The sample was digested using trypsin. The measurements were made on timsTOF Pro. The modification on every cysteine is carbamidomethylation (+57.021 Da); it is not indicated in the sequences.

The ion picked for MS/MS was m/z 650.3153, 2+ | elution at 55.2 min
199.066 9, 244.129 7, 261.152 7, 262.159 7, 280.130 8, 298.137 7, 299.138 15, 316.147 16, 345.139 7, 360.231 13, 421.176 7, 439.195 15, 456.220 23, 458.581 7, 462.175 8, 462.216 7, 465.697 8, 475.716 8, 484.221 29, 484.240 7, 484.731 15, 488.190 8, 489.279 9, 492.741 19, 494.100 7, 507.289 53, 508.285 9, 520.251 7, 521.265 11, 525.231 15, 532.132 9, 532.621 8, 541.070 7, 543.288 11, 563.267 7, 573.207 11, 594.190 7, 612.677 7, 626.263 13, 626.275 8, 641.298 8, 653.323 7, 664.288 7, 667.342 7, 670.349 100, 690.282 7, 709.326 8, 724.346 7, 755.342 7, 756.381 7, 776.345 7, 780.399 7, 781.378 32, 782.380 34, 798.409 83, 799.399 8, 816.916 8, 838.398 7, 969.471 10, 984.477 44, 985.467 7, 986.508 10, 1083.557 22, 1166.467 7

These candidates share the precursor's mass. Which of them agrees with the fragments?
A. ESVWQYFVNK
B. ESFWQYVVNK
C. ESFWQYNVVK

A, ESVWQYFVNK.

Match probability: 99%
Labelled peaks:
670.349,y5
798.409,y6
507.289,y4
984.477,y7
781.378,y6-NH3
484.221,b4-H2O
1083.557,y8
492.741,y7 2+
316.147,b3
439.195,int QYF
199.066,b2-H2O
489.279,y4-H2O
641.298,precursor-H2O 2+
484.240,y7-NH3 2+
261.152,y2
298.137,b3-H2O
653.323,y5-NH3
244.129,y2-NH3